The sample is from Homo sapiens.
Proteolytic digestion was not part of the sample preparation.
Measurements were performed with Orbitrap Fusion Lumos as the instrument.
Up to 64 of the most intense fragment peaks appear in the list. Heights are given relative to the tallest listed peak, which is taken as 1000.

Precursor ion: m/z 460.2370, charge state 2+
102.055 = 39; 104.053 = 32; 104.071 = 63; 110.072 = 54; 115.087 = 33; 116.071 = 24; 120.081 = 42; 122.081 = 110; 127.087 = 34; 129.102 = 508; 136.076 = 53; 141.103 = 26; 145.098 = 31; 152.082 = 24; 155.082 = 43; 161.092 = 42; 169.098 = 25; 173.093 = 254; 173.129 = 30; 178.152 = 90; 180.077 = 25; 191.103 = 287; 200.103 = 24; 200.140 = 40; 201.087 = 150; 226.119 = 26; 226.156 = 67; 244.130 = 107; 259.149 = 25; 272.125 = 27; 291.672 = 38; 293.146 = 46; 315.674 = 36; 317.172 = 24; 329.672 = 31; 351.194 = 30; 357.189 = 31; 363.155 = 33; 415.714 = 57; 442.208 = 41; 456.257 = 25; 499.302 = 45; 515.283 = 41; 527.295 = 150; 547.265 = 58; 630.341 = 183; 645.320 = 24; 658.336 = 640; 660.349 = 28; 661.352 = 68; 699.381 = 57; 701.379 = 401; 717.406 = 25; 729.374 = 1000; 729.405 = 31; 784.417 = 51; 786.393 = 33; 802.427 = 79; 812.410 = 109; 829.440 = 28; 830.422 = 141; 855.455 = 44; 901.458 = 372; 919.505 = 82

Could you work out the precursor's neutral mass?
Subtract 1.00728 from the m/z and multiply the result by 2: 918.459 Da.

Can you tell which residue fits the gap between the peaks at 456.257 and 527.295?
Peak-to-peak difference 71.038; matches alanine (A), residue mass 71.037.

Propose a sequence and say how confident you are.
AERVAMATA 99%

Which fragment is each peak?
b7	729.37
b6	658.34
y7-H2O	701.38
y2	191.10
a2	173.09
a6	630.34
b2	201.09
b5	527.30
b8	830.42
b8-H2O	812.41
y3-H2O	244.13
a8	802.43
b8++	415.71
a5	499.30
immonium E	102.06
immonium M	104.05
b3	357.19
b6++	329.67
y7-H2O++	351.19
b4	456.26